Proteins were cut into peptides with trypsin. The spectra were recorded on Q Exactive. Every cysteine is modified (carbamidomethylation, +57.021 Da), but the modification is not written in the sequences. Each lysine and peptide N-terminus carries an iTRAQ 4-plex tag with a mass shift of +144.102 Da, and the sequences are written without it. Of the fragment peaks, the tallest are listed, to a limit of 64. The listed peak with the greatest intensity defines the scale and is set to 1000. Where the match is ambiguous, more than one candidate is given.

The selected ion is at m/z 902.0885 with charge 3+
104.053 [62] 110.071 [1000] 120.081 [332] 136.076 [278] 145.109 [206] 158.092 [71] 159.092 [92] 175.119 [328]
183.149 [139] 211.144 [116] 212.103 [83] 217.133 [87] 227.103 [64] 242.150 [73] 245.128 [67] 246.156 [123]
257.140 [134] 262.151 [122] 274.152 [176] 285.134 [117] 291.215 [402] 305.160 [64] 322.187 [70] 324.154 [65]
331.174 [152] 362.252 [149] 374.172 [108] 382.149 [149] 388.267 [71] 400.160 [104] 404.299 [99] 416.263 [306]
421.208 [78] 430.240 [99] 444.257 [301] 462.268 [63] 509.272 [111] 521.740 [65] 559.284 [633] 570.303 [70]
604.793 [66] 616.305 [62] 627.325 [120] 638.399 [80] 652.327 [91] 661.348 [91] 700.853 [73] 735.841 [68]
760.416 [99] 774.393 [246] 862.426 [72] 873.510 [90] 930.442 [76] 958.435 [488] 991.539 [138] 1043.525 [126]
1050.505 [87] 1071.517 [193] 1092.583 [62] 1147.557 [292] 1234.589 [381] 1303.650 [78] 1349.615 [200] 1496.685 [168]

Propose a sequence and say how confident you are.
EGLN(deam)GGGGGGGIHFDSPFEFGFTFR (confidence 99%)

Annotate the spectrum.
imm H: 110.071
imm F: 120.081
cleaved tag: 145.109
y1-NH3: 158.092
y1: 175.119
PF-CO internal: 217.133
PF internal: 245.128
a1: 246.156
HF-CO internal: 257.140
b1: 274.152
HF internal: 285.134
y2-NH3: 305.160
y2: 322.187
b2: 331.174
PFE internal: 374.172
HFD internal: 400.160
a3: 416.263
b3: 444.257
b4: 559.284
y4: 570.303
b13 2+: 604.793
b5: 616.305
y5: 627.325
b15 2+: 735.841
y6: 774.393
a11: 930.442
b11: 958.435
a12: 1043.525
y8: 1050.505
b12: 1071.517
y9: 1147.557
y10: 1234.589
y11: 1349.615
y12: 1496.685

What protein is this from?
DnaJ homolog subfamily B member 6 (Dnajb6, O54946), residues 71 to 95.

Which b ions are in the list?
b1, b2, b3, b4, b5, b11, b12, b13 and b15.